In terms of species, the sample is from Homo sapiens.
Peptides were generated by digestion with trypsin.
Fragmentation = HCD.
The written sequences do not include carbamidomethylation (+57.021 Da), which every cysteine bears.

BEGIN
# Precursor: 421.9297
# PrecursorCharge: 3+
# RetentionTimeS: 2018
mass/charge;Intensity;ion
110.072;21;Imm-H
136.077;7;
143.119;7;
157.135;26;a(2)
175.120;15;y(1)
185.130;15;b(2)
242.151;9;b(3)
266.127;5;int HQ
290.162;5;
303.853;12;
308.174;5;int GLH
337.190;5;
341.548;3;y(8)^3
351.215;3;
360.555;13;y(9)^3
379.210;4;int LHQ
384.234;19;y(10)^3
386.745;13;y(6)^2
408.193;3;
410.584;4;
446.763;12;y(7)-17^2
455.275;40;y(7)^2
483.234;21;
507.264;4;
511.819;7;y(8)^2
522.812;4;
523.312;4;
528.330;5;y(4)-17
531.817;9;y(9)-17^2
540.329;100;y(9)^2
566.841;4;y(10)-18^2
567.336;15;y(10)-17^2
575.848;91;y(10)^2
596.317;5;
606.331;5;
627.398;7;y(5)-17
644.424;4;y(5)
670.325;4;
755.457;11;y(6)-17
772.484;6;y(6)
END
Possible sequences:
  LAGLHQVTRLR [99%]
Mods: none
Monoisotopic mass: 1262.7571 Da
Mass error: +8.0 ppm
Cleavages seen: 7 of 10
From protein: Ribonuclease P protein subunit p25 (RPP25, Q9BUL9)
Order not shown by the fragments: V7-L10